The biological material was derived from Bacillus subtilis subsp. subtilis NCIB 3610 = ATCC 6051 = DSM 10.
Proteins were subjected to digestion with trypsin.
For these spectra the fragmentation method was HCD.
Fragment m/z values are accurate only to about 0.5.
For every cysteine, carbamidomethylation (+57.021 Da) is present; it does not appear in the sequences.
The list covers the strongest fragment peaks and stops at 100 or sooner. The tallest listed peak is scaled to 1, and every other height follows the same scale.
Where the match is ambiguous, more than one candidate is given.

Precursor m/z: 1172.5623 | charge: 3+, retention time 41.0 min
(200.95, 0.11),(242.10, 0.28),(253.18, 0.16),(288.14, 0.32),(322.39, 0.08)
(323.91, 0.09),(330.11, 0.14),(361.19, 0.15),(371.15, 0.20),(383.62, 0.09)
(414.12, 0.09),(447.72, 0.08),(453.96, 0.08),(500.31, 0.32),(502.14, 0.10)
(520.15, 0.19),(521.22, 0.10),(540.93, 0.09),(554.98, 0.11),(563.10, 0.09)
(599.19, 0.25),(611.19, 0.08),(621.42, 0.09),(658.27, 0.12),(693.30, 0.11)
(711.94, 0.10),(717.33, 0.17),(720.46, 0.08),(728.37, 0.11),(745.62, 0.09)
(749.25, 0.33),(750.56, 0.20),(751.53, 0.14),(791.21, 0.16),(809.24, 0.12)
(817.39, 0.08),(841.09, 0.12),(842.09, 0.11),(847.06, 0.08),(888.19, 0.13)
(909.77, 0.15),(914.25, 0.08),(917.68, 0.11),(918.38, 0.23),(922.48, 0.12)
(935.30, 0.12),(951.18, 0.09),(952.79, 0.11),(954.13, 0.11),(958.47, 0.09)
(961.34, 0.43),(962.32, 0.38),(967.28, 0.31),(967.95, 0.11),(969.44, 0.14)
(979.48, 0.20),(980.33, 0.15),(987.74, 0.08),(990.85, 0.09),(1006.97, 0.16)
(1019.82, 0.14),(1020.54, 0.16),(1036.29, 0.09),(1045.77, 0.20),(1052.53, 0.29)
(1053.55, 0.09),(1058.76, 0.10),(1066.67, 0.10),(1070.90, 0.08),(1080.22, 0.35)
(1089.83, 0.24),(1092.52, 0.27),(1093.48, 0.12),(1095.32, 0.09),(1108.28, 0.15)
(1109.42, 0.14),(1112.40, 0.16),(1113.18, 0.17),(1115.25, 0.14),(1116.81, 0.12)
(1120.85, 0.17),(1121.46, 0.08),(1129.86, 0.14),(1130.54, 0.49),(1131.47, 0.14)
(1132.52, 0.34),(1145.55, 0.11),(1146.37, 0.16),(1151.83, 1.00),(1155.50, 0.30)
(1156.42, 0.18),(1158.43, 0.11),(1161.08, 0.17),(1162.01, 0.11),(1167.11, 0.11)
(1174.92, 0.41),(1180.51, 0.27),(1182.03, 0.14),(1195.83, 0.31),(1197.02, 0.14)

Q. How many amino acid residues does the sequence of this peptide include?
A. Number of residues: 32.

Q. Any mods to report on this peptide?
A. Yes, this peptide carries oxidation on M21 and oxidation on M24.

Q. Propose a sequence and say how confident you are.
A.
* VAAEEVENHLLAHPAVHDAAM[+15.9949]VSM[+15.9949]PDQFLGER [99%]

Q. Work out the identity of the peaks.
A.
y3 361.19
y5 621.42
y6 749.25
y8 961.34
y9 1108.28
y16 2+ 918.38
y17 2+ 967.95
b3 242.10
b4 371.15
b5 500.31
b6 599.19
b7 728.37
b9 979.48
b10 1092.52
b16 2+ 841.09
b18 2+ 967.28
b22 2+ 1161.08
b23-H2O 2+ or y10 1195.83
b9 isotope 980.33
b10 isotope 1093.48

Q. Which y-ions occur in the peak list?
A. y3, y5, y6, y8, y9, y16 and y17.